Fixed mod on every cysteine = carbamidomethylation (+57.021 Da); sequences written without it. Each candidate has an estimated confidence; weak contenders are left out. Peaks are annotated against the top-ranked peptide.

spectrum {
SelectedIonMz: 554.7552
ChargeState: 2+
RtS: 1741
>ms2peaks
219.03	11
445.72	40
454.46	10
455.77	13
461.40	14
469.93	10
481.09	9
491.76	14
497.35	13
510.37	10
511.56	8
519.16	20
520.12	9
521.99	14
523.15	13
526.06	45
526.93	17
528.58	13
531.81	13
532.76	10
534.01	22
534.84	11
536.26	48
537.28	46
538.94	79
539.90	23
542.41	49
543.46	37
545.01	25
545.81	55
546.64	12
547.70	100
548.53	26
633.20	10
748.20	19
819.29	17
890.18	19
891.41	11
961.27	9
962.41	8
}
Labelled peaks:
633.20	y5+
748.20	y6+ +D
819.29	y7+ +A
890.18	y8+ +A
445.72	y8++
961.27	y9+ +A
481.09	y9++
219.03	b2+ +FA
545.01	b6-H2O+
545.81	prec-H2O++
Possible sequences:
1. FAAADSFDHK 99%
Mods: none; Intensity explained: 23%; Cleavages seen: 5 of 9; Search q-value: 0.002

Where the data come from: The digestion used trypsin. Fragmented using CID. Fragments were measured at unit resolution, so match them within 0.5 m/z.